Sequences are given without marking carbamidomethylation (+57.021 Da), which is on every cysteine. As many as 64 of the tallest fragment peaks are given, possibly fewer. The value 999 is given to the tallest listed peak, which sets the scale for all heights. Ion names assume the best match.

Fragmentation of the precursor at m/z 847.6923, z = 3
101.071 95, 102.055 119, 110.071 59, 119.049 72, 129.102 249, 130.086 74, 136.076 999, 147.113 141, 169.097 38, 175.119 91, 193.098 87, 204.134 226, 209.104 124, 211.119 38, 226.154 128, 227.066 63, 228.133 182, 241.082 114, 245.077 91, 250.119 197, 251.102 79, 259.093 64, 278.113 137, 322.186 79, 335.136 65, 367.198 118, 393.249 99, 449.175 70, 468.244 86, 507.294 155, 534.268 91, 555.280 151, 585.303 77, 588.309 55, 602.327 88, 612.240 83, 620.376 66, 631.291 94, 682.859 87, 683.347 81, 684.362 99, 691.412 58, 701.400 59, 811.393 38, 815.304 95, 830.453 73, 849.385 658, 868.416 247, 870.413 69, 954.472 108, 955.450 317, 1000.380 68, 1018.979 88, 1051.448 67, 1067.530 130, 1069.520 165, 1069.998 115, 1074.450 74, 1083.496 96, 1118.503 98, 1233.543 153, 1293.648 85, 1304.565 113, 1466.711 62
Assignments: {"147.113": "y1", "204.134": "y2", "367.198": "y3", "468.244": "y4", "555.280": "y5", "683.347": "y6", "811.393": "y7", "868.416": "y8", "955.450": "y9", "1118.503": "y10", "1233.543": "y11", "1304.565": "y12", "278.113": "b2", "335.136": "b3", "449.175": "b4", "612.240": "b5", "129.102": "y1-H2O", "130.086": "y1-NH3", "815.304": "b7-NH3", "1000.380": "b9-NH3", "250.119": "a2", "251.102": "int. YS", "101.071": "Q immonium", "136.076": "Y immonium"}
Call: NYGNYGYGQGYADYSGQQSTYGK
Match probability: 99%
Runners-up: n/a
Elemental formula: C112H149N29O40
Monoisotopic mass: 2540.0517 Da
Mass error: +1.3 ppm
Matched intensity: 49%
Bond coverage: 16 of 22

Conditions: Species of origin: Homo sapiens. Conditions of this sample: material: cell line; strain: A2780CP70. Fragmentation mode: HCD.